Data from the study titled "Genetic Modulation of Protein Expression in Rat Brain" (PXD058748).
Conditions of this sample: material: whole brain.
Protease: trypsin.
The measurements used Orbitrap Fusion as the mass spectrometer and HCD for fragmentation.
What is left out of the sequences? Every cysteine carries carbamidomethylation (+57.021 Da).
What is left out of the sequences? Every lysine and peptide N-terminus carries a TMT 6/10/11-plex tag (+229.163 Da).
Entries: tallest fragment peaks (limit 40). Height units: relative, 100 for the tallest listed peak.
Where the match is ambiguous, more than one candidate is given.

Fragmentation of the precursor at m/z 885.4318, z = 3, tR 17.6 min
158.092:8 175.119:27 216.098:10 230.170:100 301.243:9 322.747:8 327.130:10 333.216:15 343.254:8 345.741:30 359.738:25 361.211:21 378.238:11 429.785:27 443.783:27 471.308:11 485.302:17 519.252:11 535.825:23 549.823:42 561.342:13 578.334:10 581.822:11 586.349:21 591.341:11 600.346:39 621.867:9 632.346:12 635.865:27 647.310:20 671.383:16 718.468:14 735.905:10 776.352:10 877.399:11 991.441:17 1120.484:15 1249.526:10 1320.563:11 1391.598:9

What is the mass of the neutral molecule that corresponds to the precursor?
In daltons, 2653.274, from (m/z − 1.00728) × 3.

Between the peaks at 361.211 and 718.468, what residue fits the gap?
Measured gap 357.257 versus residue mass 357.258: a match to lysine (K) with a TMT 6/10/11-plex tag.

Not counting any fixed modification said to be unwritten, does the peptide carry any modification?
Yes. Modification list: oxidation on M5.

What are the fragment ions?
- 230.170: tag ion
- 175.119: y1+
- 443.783: b4++
- 359.738: b2++
- 361.211: b1+
- 647.310: y5+
- 991.441: y8+
- 1120.484: y9+
- 333.216: a1+
- 718.468: b2+
- 632.346: b7++
- 519.252: y4+
- 1320.563: y11+
- 581.822: b6++
- 877.399: y7+
- 776.352: y6+
- 1249.526: y10+
- 1391.598: y12+
- 158.092: y1-NH3+

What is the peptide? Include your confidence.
{"MKPAM[Oxidation]ETAAEENTEQSQER": "99%"}

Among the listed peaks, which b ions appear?
b1, b2, b4, b6 and b7.

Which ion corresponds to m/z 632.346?
m/z 632.346 is due to b7++, that is, the first 7 residues (MKPAMET), charge 2+.

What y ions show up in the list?
y1, y4, y5, y6, y7, y8, y9, y10, y11 and y12.